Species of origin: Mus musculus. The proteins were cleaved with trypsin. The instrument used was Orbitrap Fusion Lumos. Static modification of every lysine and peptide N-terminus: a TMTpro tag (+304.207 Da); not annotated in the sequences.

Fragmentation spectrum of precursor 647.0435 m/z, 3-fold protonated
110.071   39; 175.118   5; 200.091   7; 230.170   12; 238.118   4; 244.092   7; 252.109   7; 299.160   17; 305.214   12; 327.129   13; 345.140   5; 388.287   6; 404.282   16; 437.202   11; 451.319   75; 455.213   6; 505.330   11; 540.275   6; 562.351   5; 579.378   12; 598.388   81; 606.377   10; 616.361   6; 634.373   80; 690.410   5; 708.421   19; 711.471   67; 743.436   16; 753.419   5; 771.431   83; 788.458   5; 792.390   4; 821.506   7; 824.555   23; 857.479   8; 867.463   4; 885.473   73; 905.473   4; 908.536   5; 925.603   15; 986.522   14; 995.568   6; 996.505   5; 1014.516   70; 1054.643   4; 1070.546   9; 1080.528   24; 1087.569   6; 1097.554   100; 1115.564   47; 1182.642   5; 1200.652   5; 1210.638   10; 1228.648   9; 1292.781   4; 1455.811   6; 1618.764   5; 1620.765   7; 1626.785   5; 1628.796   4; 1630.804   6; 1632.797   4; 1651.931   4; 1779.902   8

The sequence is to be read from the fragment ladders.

The precursor at m/z 647.0435, charge 3+, has a neutral mass of 1938.109 Da.

y ions, from the C-terminus, starting at water plus a proton (19.018):
y1 451.319: +432.301 = K(+304.21)
y2 598.388: +147.069 = F
y3 711.471: +113.083 = L/I
y4 824.555: +113.084 = L/I
y5 925.603: +101.048 = T
y6 1054.643: +129.040 = E
Taking the last y ion from MH+ leaves 884.47 = a gap that this step does not resolve

b series from the N-terminal end, starting value H+ (1.007):
b1 404.282: +403.275 = V with the terminal +304.21
b2 505.330: +101.048 = T
b3 634.373: +129.043 = E
b4 771.431: +137.058 = H
b5 885.473: +114.042 = N
b6 1014.516: +129.043 = E
b7 1115.564: +101.048 = T
b8 1228.648: +113.084 = L/I
Remaining mass between the last b ion and MH+ - H2O: 692.46 = a gap that this step does not resolve

The peptide in the match is VTEHNETILFK, at 1938.107 Da by calculation. Note that the steps do not separate L from I.

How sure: 0.99
Fragment assignments:
ion	m/z
y1 +K	451.319
y2 +F	598.388
y3 +L	711.471
y4 +I	824.555
y5 +T	925.603
y6 +E	1054.643
b1 +V	404.282
b2 +T	505.330
b3 +E	634.373
b4 +H	771.431
b5 +N	885.473
b6 +E	1014.516
b7 +T	1115.564
b8 +I	1228.648
b3-H2O	616.361
b4-H2O	753.419
b5-H2O	867.463
b6-H2O	996.505
b7-H2O	1097.554
b8-H2O	1210.638
a3	606.377
a4	743.436
a5	857.479
a6	986.522
a7	1087.569
a8	1200.652
int(NE)	244.092
int(HN)	252.109
int(NET-H2O)	327.129
int(NET)	345.140
imm(H)	110.071
whole tag	305.214